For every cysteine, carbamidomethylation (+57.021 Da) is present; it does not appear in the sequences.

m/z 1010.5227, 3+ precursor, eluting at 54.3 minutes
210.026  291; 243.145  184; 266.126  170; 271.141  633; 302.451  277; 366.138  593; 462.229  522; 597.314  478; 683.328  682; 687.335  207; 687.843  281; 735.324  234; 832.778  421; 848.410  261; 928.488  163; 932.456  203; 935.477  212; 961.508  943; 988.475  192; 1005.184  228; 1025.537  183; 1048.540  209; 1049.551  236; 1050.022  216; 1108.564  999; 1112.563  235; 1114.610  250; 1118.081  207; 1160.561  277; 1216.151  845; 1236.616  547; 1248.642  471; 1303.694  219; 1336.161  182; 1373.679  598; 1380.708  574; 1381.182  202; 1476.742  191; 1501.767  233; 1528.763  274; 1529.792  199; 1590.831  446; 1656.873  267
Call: NGVAQEPVHLDSPAIKHQFLLTGDTQ(+0.98)GR
Match confidence: strong, 85%
Close rivals: another sequence or form (very weak, 15%)
Modifications: deamidation on Q26; Monoisotopic mass: 3028.5366 Da; Intensity explained: 56%; Bonds covered: 13 of 27; Protein match: Alpha-1B-glycoprotein (A1BG, P04217); Species: Homo sapiens; Measured neutral mass: 3028.546 Da; Order not shown by the fragments: N1-V3, A4-E6, P7-V8, L10-D11, S12-I15, T22-D24, T25-R28
Annotation:
- 243.145: a3
- 266.126: internal HQ
- 271.141: b3
- 462.229: y4
- 687.335: y12++
- 687.843: y12++ M+1
- 735.324: y7
- 848.410: y8
- 932.456: b9
- 935.477: y17++
- 961.508: y9
- 1049.551: y19++
- 1108.564: y10
- 1118.081: y20++
- 1160.561: b11
- 1216.151: y22++
- 1236.616: y11
- 1336.161: y24-NH3++
- 1373.679: y12
- 1501.767: y13
- 1528.763: b15
- 1656.873: b16

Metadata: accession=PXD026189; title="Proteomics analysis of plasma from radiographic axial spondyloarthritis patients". The sample comes from Homo sapiens. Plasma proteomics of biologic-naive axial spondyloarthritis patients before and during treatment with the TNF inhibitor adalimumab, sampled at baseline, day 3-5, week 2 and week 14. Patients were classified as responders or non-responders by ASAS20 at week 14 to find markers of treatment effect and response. Sample conditions: material: depleted plasma; treatment: adalimumab; clinical group: axial spondyloarthritis, responder. The proteins were cleaved with trypsin. Spectra were acquired on Q Exactive HF.